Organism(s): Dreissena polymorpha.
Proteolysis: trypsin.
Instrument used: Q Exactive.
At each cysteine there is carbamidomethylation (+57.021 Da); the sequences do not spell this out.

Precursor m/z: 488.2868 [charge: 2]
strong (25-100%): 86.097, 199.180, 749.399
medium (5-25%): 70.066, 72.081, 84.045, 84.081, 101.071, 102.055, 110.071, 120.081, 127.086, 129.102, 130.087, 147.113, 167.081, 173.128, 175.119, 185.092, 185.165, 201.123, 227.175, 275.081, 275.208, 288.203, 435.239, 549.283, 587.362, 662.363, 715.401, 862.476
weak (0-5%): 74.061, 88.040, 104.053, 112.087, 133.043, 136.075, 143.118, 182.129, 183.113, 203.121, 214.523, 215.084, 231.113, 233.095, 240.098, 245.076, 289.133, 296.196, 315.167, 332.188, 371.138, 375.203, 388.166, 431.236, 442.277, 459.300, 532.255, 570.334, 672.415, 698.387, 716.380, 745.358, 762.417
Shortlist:
1) LLSINCKK 0.99
PTMs: only the fixed ones
Formula: C42H78N12O12S
Intensity explained: 57%
Cleavages seen: 7 of 7
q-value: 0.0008
Protein match: Secreted protein (DPMN_123999, A0A9D4GVC5)
Protein positions: 52-59
Taxon: Dreissena polymorpha
Order not fixed by the main ion series: none
Ions assigned: 86.097 (immonium L/I); 199.180 (a2); 749.399 (y6); 129.102 (y1-H2O); 84.081 (immonium K-NH3); 549.283 (y4); 227.175 (b2); 130.087 (y1-NH3); 147.113 (y1); 173.128 (int(LS-CO)); 275.081 (int(NC)); 435.239 (y3); 862.476 (y7); 275.208 (y2); 201.123 (int(LS)); 662.363 (y5); 183.113 (int(LS-H2O)); 289.133 (int(CK)); 296.196 (b3-H2O); 375.203 (y6(2+)); 532.255 (y4-NH3); 315.167 (int(SIN)); 133.043 (immonium C(cam)); 388.166 (int(INC))